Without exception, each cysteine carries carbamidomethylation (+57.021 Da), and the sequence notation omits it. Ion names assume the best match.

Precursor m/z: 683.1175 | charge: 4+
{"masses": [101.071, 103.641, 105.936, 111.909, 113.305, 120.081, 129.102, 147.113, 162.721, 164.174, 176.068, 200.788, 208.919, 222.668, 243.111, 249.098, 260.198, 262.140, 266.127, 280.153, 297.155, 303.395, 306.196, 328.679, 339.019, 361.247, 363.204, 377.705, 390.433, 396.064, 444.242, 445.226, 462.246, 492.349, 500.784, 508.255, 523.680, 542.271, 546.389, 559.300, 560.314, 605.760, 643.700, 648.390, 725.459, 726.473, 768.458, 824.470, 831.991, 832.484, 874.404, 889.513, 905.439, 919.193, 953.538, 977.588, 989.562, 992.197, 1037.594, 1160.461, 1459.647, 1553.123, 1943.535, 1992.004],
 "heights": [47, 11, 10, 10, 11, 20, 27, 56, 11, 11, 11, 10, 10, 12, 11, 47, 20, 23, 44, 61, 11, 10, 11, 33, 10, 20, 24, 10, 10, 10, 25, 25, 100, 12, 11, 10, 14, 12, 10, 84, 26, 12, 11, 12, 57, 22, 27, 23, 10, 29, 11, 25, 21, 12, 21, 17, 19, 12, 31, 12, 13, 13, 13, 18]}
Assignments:
ion	m/z
y1	147.11
y2	260.20
y3	361.25
y7	725.46
y11	1037.59
b2	266.13
b4	462.25
b5	559.30
b5^2	280.15
b6^2	328.68
y1-H2O	129.10
y6-NH3^2	306.20
b2-NH3	249.10
b4-H2O	444.24
b4-NH3	445.23
b5-NH3	542.27
a1	101.07
int. QN	243.11
int. PAQ	297.16
int. PPPA	363.20
Sequences that fit:
1. QHPVPPPAQN[Deamidated]QNQVRSPGAPGPLTLK	very low
2. QHPVPPPAQNQN[Deamidated]QVRSPGAPGPLTLK	very low
3. QHPVPPPAQ[Deamidated]NQNQVRSPGAPGPLTLK	very low
4. QHPVPPPAQNQ[Deamidated]NQVRSPGAPGPLTLK	very low
The peaks do not settle the modification site.

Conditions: The sample under study is from Homo sapiens. Protease used: trypsin. Spectra were acquired by HCD fragmentation.